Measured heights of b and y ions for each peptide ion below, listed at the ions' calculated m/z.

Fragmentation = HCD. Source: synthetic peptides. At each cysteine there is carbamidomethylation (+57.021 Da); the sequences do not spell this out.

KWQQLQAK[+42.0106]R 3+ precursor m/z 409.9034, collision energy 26
175.119 23 y1
208.634 3 y3(2+)
222.124 1 b3(2+)
272.664 4 y4(2+)
286.153 6 b4(2+)
315.182 6 b2
329.206 4 y5(2+)
342.695 2 b5(2+)
345.224 18 y2
416.262 100 y3
443.240 18 b3
527.296 58 b8(2+)
544.320 98 y4
571.299 41 b4
657.404 12 y5
684.383 14 b5

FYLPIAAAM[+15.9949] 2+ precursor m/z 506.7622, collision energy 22
166.053 78 y1
237.090 72 y2
308.127 35 y3
311.139 92 b2
379.165 34 y4
424.223 31 b3
492.249 4 y5
521.276 11 b4
589.301 100 y6
634.360 13 b5
702.385 37 y7
705.397 22 b6
776.434 28 b7
847.471 19 b8
865.449 2 y8

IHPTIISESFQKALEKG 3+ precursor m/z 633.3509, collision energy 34
204.134 18 y2
251.150 100 b2
333.177 6 y3
446.261 6 y4
449.251 2 b4
504.280 2 y9(2+)
517.298 9 y5
562.335 3 b5
612.317 5 y11(2+)
645.393 9 y6
668.859 6 y12(2+)
675.419 5 b6
725.401 7 y13(2+)
773.452 4 y7
775.925 5 y14(2+)
824.451 32 y15(2+)
920.520 5 y8
978.525 1 b9
1007.552 10 y9
1136.595 6 y10
1223.627 24 y11
1253.652 2 b11
1336.711 13 y12
1449.795 3 y13

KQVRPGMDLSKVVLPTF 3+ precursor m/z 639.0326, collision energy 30
166.086 47 y1
257.161 2 b2
267.134 22 y2
356.229 2 b3
364.187 100 y3
399.226 2 b7(2+)
456.740 12 b8(2+)
477.271 13 y4
512.330 6 b4
513.282 14 b9(2+)
556.798 7 b10(2+)
620.845 23 b11(2+)
653.857 2 y12(2+)
670.379 36 b12(2+)
702.384 1 y13(2+)
719.914 46 b13(2+)
776.456 96 b14(2+)
780.434 1 y14(2+)
797.445 3 b7
824.982 4 b15(2+)
829.969 8 y15(2+)
875.506 14 b16(2+)
893.998 10 y16(2+)
912.472 6 b8
1025.556 4 b9
1112.588 5 b10

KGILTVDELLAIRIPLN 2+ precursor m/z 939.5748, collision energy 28
133.061 3 y1
186.124 5 b2
299.208 26 b3
343.198 58 y3
412.292 44 b4
456.282 20 y4
513.340 22 b5
612.383 100 y5
711.938 28 b13(2+)
725.467 40 y6
727.435 32 b7
768.480 69 b14(2+)
796.504 65 y7
817.006 10 b15(2+)
856.477 20 b8
873.548 63 b16(2+)
909.588 43 y8
969.562 25 b9
1022.672 29 y9
1082.646 36 b10
1151.715 35 y10
1153.683 22 b11
1266.767 93 b12
1365.810 35 y12
1422.868 15 b13
1466.858 33 y13
1535.952 24 b14
1579.942 14 y14
1750.047 5 y16

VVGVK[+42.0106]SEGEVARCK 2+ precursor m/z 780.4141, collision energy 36
147.113 5 y1
199.144 38 b2
256.166 62 b3
463.245 6 y3
534.282 9 y4
603.301 21 y10(2+)
633.350 16 y5
652.835 7 y11(2+)
681.346 22 y12(2+)
730.880 6 y13(2+)
819.414 46 y7
948.457 34 y8
1035.489 100 y9
1205.594 63 y10
1361.684 37 y12